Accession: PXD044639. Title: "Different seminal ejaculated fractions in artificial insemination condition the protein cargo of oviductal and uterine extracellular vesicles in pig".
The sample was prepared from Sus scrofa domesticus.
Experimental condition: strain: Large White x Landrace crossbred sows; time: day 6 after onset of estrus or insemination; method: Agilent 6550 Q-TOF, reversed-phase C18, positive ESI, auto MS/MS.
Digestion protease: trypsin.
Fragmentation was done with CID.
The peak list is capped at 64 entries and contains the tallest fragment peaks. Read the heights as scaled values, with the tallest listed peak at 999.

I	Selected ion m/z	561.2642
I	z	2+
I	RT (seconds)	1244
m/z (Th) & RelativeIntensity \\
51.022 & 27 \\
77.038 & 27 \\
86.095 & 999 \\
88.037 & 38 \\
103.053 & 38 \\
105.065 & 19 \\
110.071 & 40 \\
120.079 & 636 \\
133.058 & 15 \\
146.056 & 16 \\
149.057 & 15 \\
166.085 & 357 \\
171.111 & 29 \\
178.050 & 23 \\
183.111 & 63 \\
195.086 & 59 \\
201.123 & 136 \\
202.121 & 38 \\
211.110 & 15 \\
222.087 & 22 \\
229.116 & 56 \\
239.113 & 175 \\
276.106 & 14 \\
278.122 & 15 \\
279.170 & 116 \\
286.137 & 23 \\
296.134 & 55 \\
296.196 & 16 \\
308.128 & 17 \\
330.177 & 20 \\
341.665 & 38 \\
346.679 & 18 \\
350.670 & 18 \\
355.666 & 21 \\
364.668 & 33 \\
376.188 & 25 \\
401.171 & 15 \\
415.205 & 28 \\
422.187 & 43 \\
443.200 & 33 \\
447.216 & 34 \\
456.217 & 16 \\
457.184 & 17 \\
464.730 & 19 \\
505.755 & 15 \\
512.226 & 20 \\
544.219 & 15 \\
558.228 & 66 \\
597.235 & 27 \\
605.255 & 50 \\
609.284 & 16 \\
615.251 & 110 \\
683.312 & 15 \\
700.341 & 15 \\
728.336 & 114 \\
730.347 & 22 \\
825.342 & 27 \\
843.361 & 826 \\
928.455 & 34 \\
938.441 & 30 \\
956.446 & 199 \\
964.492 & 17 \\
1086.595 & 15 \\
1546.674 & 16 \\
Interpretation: THGFDGLDLF (99%)
Modifications: none; Calculated mass: 1120.5189 Da; Bonds covered: 8 of 9; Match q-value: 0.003; Residues whose order the peaks leave open: T1-H2
Fragment matches: y1 (166.09); y2 (279.17); b2 (239.11); b3 (296.13); b4 (443.20); b5 (558.23); b6 (615.25); b6^2+ (308.13); b7 (728.34); b7^2+ (364.67); b8 (843.36); b8^2+ (422.19); b9 (956.45); y3-18 (376.19); b3-18 (278.12); b6-18 (597.24); b7-18^2+ (355.67); b8-18 (825.34); b9-18 (938.44); a4 (415.21); a7 (700.34); int(GL) (171.11); int(HG) (195.09); int(LD-28) (201.12); int(LD) (229.12); int(DGL) (286.14); int(HGFD) (457.18); immonium L/I (86.10); immonium H (110.07); immonium F (120.08)